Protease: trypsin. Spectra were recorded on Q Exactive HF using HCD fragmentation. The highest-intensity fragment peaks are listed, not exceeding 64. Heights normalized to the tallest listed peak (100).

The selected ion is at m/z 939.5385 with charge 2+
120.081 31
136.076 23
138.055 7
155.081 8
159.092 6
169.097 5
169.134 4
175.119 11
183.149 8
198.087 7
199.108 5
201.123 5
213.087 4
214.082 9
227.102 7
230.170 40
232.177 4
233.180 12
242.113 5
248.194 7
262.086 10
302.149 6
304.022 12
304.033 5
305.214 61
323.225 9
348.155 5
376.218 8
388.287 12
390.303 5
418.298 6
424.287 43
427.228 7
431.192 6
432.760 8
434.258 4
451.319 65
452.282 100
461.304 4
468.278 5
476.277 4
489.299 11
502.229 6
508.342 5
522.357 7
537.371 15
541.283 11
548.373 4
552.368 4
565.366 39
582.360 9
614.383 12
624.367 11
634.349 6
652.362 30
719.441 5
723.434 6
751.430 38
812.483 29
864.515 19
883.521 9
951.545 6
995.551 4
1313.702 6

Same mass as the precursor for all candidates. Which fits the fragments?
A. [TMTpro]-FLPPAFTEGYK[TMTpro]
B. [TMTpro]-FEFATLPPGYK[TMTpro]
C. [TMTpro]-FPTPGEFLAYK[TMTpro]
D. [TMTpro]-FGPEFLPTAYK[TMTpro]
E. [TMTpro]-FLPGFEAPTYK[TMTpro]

Candidate E, [TMTpro]-FLPGFEAPTYK[TMTpro]. Compare the matched b and y ions: 5 for A, 3 for B, 3 for C, 5 for D and 9 for E.

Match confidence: almost certain, 99%
Fragment annotation: 452.282: b1; 451.319: y1; 305.214: intact tag; 424.287: a1; 565.366: b2; 120.081: imm. F; 812.483: y4; 136.076: imm. Y; 537.371: a2; 614.383: y2; 883.521: y5; 155.081: int(PG); 502.229: int(PGFEA); 431.192: int(PGFE); 302.149: int(PGF); 1313.702: y9; 719.441: b4; 199.108: int(PT); 169.097: int(AP); 348.155: int(FEA); 995.551: b6